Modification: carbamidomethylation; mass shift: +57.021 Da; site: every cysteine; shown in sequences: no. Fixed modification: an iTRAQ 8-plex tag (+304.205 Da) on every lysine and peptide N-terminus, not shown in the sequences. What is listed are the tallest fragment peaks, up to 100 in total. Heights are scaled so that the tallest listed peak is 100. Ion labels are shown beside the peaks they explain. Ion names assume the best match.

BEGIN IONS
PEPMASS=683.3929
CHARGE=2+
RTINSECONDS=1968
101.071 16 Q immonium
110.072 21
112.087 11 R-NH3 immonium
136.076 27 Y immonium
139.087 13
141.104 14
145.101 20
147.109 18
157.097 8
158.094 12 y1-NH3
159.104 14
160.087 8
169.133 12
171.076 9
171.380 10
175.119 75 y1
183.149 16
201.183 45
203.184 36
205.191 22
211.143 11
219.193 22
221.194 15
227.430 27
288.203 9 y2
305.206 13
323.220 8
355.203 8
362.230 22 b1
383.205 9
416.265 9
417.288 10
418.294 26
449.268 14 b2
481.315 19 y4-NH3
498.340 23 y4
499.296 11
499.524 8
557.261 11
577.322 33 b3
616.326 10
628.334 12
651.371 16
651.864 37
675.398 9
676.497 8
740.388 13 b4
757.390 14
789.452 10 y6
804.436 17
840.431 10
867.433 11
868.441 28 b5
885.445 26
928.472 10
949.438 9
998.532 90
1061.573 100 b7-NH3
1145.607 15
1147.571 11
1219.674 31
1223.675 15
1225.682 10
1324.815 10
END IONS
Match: GSQYQPILR [very high]
Modifications: only the fixed ones; Molecular formula: C54[13C]7H100N17[15N]O17; Calculated monoisotopic mass: 1364.7719 Da; Mass error: -0.5 ppm; Explained intensity: 33%; Cleavages seen: 7 of 8; Stretches of unproven order: P6-I7

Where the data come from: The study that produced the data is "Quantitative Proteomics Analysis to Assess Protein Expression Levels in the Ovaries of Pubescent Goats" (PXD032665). The specimen is from Capra hircus. Proteins were subjected to digestion with trypsin. MS used: Q Exactive HF.